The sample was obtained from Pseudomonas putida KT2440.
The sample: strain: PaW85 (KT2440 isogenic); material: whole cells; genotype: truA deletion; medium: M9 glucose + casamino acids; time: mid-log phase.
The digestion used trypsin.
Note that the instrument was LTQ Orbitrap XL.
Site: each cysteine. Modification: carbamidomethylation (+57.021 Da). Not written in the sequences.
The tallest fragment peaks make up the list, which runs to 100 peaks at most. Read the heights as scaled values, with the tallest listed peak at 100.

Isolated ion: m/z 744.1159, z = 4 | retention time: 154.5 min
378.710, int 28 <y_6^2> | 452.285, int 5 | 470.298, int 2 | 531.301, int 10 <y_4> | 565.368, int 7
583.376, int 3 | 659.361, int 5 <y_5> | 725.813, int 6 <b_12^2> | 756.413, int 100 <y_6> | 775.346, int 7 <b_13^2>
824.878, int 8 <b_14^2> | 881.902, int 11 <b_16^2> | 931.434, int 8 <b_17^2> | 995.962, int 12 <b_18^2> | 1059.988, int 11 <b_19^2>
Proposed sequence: VVMTNCDDHQHLVVGGVEQVPQGIWR 90%
PTMs: only the fixed ones
Molecular formula: C128H201N39O39S2
Calculated monoisotopic mass: 2972.4385 Da
Error: -1.4 ppm
Share of listed intensity explained: 92%
Cleavages seen: 10 of 25
Protein: Tryptophan 2-monooxygenase (davB, Q88QV1)
Species: Pseudomonas putida
Neutral mass: 2972.434 Da
Residues the ladder does not order: V1-L12, G23-R26